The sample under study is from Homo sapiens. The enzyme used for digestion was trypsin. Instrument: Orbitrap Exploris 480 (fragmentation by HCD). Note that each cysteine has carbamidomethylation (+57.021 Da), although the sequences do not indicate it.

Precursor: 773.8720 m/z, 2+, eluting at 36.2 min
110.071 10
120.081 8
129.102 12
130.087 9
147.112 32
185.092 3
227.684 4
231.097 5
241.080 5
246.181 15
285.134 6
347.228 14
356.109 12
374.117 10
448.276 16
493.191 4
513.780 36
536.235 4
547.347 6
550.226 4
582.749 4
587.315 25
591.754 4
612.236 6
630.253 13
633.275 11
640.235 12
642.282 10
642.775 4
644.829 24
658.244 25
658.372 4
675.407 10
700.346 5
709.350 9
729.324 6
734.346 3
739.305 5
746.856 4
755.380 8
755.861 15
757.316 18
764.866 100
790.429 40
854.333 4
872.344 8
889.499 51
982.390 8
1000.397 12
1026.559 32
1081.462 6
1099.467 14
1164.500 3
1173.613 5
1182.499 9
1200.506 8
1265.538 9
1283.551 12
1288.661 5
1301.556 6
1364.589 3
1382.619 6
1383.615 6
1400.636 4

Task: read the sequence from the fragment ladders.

Precursor: m/z 773.8720; charge: 2+; neutral mass: 1545.729 Da.

y series | from C-terminus | start H2O + H+ (19.018):
y1 147.112: +128.094 = K
y2 246.181: +99.069 = V
y3 347.228: +101.047 = T
y4 448.276: +101.048 = T
y5 547.347: +99.071 = V
y6 675.407: +128.060 = Q
y7 790.429: +115.022 = D
y8 889.499: +99.070 = V
y9 1026.559: +137.060 = H
y10 1173.613: +147.054 = F
Last y ion to whole peptide (MH+): 373.12 = an unresolved gap

b-ion ladder, read starting at the N-terminus, from a single proton (1.007):
b? 374.117: +373.110 = an unresolved gap
b? 658.244: +284.127 = a gap, perhaps F + H
b? 757.316: +99.072 = V
b? 872.344: +115.028 = D
b? 1000.397: +128.053 = Q
b? 1099.467: +99.070 = V
b? 1200.506: +101.039 = T
b? 1301.556: +101.050 = T
b? 1400.636: +99.080 = V
Delta mass, final b ion to full peptide (MH+ minus water): 128.09 = K

Reading, N- to C-terminus: [gap 373.110]FHVDQVTTVK (unresolved stretches are given as masses).

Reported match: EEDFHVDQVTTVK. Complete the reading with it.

Gap 373.110 -> EED (373.112)
Its calculated mass is 1545.731 Da, and the precursor gives 1545.729.

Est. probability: 99%
Annotation:
| m/z | ion |
|---|---|
| 764.866 | precursor-H2O++ |
| 889.499 | y8 |
| 790.429 | y7 |
| 513.780 | y9++ |
| 147.112 | y1 |
| 1026.559 | y9 |
| 658.244 | b5 |
| 587.315 | y10++ |
| 644.829 | y11++ |
| 757.316 | b6 |
| 448.276 | y4 |
| 246.181 | y2 |
| 347.228 | y3 |
| 1099.467 | b9 |
| 630.253 | a5 |
| 129.102 | y1-H2O |
| 640.235 | b5-H2O |
| 1283.551 | b11-H2O |
| 1000.397 | b8 |
| 356.109 | b3-H2O |
| 374.117 | b3 |
| 110.071 | imm H |
| 642.282 | b11-H2O++ |
| 675.407 | y6 |
| 130.087 | y1-NH3 |
| 1182.499 | b10-H2O |
| 709.350 | y12++ |
| 120.081 | imm F |
| 982.390 | b8-H2O |
| 872.344 | b7 |
| 1200.506 | b10 |
| 1383.615 | b12-NH3 |
| 1081.462 | b9-H2O |
| 1301.556 | b11 |
| 729.324 | a6 |
| 1382.619 | b12-H2O |
| 547.347 | y5 |
| 285.134 | FH internal |
| 241.080 | b2-H2O |
| 1173.613 | y10 |
| 700.346 | y12-H2O++ |
| 1288.661 | y11 |
| 231.097 | a2 |
| 739.305 | b6-H2O |
| 642.775 | b11-NH3++ |
| 591.754 | b10-H2O++ |
| 854.333 | b7-H2O |
| 1400.636 | b12 |
| 658.372 | y6-NH3 |